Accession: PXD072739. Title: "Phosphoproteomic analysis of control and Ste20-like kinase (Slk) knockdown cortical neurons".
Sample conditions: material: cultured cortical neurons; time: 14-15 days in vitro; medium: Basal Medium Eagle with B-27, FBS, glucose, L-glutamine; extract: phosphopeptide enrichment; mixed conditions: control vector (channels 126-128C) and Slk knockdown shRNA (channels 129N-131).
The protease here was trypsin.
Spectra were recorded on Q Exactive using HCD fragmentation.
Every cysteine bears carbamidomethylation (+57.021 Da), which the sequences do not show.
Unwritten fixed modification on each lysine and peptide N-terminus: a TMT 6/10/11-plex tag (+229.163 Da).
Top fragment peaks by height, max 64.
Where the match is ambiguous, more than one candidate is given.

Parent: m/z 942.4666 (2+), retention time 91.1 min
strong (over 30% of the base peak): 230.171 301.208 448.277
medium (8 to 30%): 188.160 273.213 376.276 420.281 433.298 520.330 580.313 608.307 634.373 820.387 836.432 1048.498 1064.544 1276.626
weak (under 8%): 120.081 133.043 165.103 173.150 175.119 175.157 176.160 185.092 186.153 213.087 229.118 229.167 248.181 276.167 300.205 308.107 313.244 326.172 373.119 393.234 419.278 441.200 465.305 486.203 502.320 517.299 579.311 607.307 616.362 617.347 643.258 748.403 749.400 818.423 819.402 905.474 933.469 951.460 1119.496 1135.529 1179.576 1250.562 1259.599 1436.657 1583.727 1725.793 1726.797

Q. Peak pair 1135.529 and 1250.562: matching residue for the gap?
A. The gap equals 115.033 and corresponds to aspartate (D), which has a residue mass of 115.027.

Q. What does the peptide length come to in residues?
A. Peptide length = 13 residues.

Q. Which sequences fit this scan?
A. AFCPDLDSDNSGK
Match confidence: 0.99
Close rivals: none close

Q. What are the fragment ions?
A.
mz,ion
376.276,y1
433.298,y2
520.330,y3
634.373,y4
749.400,y5
836.432,y6
951.460,y7
1064.544,y8
1179.576,y9
1276.626,y10
1436.657,y11
1583.727,y12
301.208,b1
448.277,b2
608.307,b3
820.387,b5
933.469,b6
1048.498,b7
1135.529,b8
1250.562,b9
502.320,y3-H2O
616.362,y4-H2O
617.347,y4-NH3
818.423,y6-H2O
819.402,y6-NH3
1259.599,y10-NH3
273.213,a1
420.281,a2
580.313,a3
905.474,a6
185.092,internal-PD-CO
213.087,internal-PD
229.118,internal-DL
308.107,internal-FC
326.172,internal-PDL
373.119,internal-CPD
441.200,internal-PDLD
486.203,internal-CPDL
643.258,internal-PDLDSD
120.081,imm. F
133.043,imm. C(cam)
230.171,whole tag

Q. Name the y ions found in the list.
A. y1, y2, y3, y4, y5, y6, y7, y8, y9, y10, y11 and y12.

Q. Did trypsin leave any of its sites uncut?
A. There are none.

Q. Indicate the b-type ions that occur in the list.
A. b1, b2, b3, b5, b6, b7, b8 and b9.

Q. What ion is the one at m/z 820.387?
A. You are looking at b5 at m/z 820.387, which corresponds to the first 5 residues (AFCPD), charge 1+.